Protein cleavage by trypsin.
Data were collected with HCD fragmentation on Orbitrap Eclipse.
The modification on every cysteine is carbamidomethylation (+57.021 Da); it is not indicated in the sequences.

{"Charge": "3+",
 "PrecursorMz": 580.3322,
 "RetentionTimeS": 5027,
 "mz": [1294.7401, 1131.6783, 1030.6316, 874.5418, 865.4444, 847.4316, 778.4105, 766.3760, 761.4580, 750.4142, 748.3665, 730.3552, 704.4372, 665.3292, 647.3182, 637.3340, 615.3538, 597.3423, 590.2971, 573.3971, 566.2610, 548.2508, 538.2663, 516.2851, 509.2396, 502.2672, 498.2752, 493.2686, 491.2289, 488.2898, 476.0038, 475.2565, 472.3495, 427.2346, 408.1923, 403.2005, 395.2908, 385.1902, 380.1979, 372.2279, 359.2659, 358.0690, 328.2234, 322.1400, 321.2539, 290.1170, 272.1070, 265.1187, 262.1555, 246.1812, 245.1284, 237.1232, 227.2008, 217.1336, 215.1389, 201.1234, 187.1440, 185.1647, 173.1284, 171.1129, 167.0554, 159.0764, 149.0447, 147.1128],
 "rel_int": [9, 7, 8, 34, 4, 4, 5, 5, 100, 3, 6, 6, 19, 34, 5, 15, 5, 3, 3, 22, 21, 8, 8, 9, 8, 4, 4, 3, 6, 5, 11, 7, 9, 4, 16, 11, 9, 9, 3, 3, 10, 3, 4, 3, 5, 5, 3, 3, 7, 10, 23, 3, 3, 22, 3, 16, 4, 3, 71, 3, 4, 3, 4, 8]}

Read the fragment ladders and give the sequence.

Taking the precursor at m/z 580.3322 with its charge of 3+, we get a neutral mass of 1737.975 Da.

The y series goes from the C-terminus, and its starting value is water plus a proton (19.018):
y1 147.1128: +128.0950 = K
y2 246.1812: +99.0684 = V
y3 359.2659: +113.0847 = L/I
y4 472.3495: +113.0836 = L/I
y5 573.3971: +101.0476 = T
y6 704.4372: +131.0401 = M
y7 761.4580: +57.0208 = G
y8 874.5418: +113.0838 = L/I
y ion 1030.6316: +156.0898 = perhaps R, or G + V (order unknown)
y ion 1131.6783: +101.0467 = T
y ion 1294.7401: +163.0618 = Y
MH+ exceeds the last y ion by 444.24, corresponding to residues left unassigned

From the N-terminus, the b series, with one proton (1.007) as its origin:
b2 201.1234: +200.1161 = perhaps L/I + S, or T + V (order unknown)
b ion 766.3760: +565.2526 = residues left unassigned
b ion 865.4444: +99.0684 = V

Joining the ladders at b 201.1234 and y 1294.7401: 244.13 = perhaps F + P, or L/I + M (order unknown)
Joining the ladders at b 766.3760 and y 1030.6316: 57.02 = G

The steps fix [gap 200.1161][gap 244.13]YTGVLGMTLLVK, where a mass stands for residues that they leave open. L is written for L/I.

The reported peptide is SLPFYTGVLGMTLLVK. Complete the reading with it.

SL weighs 200.116, for the gap of 200.1161.
PF weighs 244.121, for the gap of 244.13.
Calculated mass 1737.974 Da; observed 1737.975 Da.

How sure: near certain, 99%
Labelled peaks:
- y1, 147.1128
- y2, 246.1812
- y3, 359.2659
- y4, 472.3495
- y5, 573.3971
- y6, 704.4372
- y7, 761.4580
- y8, 874.5418
- y10, 1030.6316
- y11, 1131.6783
- y12, 1294.7401
- b2, 201.1234
- b7, 766.3760
- b8, 865.4444
- y7-H2O^2, 372.2279
- b4-H2O, 427.2346
- b5-H2O, 590.2971
- b7-H2O, 748.3665
- b8-H2O, 847.4316
- a2, 173.1284
- int. TG, 159.0764
- int. LG, 171.1129
- int. TL-CO, 187.1440
- int. TL, 215.1389
- int. PF-CO, 217.1336
- int. YT-CO, 237.1232
- int. PF, 245.1284
- int. YT, 265.1187
- int. GMT-H2O, 272.1070
- int. GMT, 290.1170
- int. YTG, 322.1400
- int. TLL, 328.2234
- int. LGMT, 403.2005
- int. PFY, 408.1923
- int. PFYT, 509.2396
- int. PFYTG, 566.2610
- int. PFYTGV, 665.3292